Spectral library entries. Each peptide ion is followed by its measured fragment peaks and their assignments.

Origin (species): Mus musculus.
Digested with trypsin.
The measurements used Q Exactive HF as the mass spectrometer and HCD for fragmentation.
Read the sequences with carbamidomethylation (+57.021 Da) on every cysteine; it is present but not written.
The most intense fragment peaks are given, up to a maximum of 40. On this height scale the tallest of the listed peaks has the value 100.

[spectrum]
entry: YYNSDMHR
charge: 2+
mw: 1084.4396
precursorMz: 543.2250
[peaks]
129.10 (36), 130.09 (12), 136.08 (100) [imm. Y], 141.10 (6), 147.11 (11),
158.09 (3) [y_1-NH3], 169.10 (11), 175.12 (19) [y_1], 185.09 (3), 186.12 (3),
204.13 (10), 230.15 (3), 240.13 (19), 244.16 (3), 260.20 (3),
268.16 (4), 278.11 (2) [int. YN], 295.15 (3) [y_2-NH3], 299.14 (29) [a_2], 303.20 (12),
311.21 (12), 312.18 (4) [y_2], 327.13 (3) [b_2], 339.20 (8), 374.24 (2),
443.22 (16) [y_3], 446.22 (3), 471.29 (5), 524.32 (3), 558.24 (4) [y_4],
645.27 (11) [y_5], 726.37 (3), 741.31 (3) [y_6-H2O], 742.29 (8) [y_6-NH3], 756.33 (3),
759.32 (34) [y_6], 855.41 (7), 885.37 (4), 905.35 (3) [y_7-NH3], 922.38 (12) [y_7]
Certainty: secure, 99%

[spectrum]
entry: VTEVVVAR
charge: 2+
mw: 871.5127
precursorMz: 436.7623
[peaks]
120.08 (30), 127.09 (21), 128.11 (30), 129.07 (20), 129.10 (68),
130.09 (33), 136.08 (93), 147.11 (49), 158.09 (18) [y_1-NH3], 173.13 (49) [a_2],
175.09 (19), 175.12 (73) [y_1], 183.11 (41) [b_2-H2O], 193.10 (22), 201.12 (31) [b_2],
203.08 (10), 203.10 (17) [int. TE-CO], 213.09 (10) [int. TE-H2O], 216.13 (19), 218.15 (16),
231.10 (21) [int. TE], 234.14 (73), 240.10 (12), 246.16 (13) [y_2], 251.10 (10),
301.13 (9), 312.15 (20) [b_3-H2O], 328.19 (14), 330.17 (13) [b_3], 345.22 (29) [y_3],
365.22 (11), 444.29 (55) [y_4], 487.72 (12), 543.36 (68) [y_5], 545.23 (14),
615.31 (10), 654.39 (9) [y_6-H2O], 661.30 (13), 672.40 (100) [y_6], 773.45 (51) [y_7]
Certainty: secure, 99%